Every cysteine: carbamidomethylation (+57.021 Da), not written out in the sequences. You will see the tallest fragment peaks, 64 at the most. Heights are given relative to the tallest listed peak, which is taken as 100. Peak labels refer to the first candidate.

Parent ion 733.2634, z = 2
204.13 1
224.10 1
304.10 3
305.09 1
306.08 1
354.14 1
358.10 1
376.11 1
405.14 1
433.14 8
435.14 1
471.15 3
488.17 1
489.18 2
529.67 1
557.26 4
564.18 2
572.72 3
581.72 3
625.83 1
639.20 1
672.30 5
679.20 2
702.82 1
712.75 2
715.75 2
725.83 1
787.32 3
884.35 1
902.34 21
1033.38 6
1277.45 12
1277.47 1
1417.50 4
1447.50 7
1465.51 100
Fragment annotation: 204.13 (y2) | 304.10 (b3) | 376.11 (int(MDE)) | 405.14 (a4) | 433.14 (b4) | 557.26 (y5) | 564.18 (b5) | 572.72 (y10-H2O 2+) | 581.72 (y10 2+) | 672.30 (y6) | 679.20 (b6) | 787.32 (y7) | 884.35 (y8-H2O) | 902.34 (y8) | 1033.38 (y9) | 1277.45 (y11) | 1465.51 (parent)
Match: GMDEMDDDSHEGK
Certainty: 99%
Chemical formula: C55H84N16O27S2; Error: -0.7 ppm; From protein: RNA polymerase II-associated protein 1 (PAF1, P38351); Residues: 253-265; Protein's organism: Saccharomyces cerevisiae; Residues the ladder does not order: G1-M2, S9-E11, G12-K13

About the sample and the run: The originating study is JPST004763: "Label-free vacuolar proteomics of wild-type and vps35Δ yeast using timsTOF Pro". Taxonomy: Saccharomyces cerevisiae. Sample details: strain: BY4741; material: isolated vacuoles; genotype: vps35 deletion; time: stationary phase. Digestion: trypsin. Note that the instrument was timsTOF Pro.